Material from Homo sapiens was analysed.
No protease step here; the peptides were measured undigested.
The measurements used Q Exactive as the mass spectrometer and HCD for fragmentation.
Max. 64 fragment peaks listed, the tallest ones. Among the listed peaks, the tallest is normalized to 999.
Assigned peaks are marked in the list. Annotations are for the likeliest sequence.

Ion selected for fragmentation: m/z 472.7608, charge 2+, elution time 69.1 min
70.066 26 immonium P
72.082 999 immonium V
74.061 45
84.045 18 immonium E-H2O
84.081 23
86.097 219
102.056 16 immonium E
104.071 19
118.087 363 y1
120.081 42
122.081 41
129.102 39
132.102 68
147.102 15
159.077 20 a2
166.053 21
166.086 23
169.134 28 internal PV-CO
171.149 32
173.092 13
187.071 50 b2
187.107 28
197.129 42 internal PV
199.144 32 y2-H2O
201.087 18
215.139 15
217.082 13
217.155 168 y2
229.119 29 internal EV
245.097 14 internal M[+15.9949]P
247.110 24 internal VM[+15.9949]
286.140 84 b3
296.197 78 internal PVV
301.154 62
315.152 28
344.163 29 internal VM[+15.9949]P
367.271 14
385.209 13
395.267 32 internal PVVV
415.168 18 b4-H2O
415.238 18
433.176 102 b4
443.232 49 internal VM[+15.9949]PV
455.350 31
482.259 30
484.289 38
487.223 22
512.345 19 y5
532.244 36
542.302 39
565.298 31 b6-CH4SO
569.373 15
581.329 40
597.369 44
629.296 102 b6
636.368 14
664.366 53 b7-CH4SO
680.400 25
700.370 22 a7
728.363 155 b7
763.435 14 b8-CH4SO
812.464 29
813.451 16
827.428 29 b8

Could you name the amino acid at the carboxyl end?
Residue: valine (V).

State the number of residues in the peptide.
Its length is 9 residues.

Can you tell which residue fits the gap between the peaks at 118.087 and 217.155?
A difference of 99.068 is observed; it matches valine (V), residue mass 99.068.

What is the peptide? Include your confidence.
* GEVM[+15.9949]PVVVV [0.99]

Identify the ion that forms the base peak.
The ion immonium V accounts for m/z 72.082: the immonium ion of valine.

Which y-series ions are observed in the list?
y1, y2 and y5.

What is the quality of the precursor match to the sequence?
The calculated m/z comes out at 472.7597, for an error of +2.3 ppm.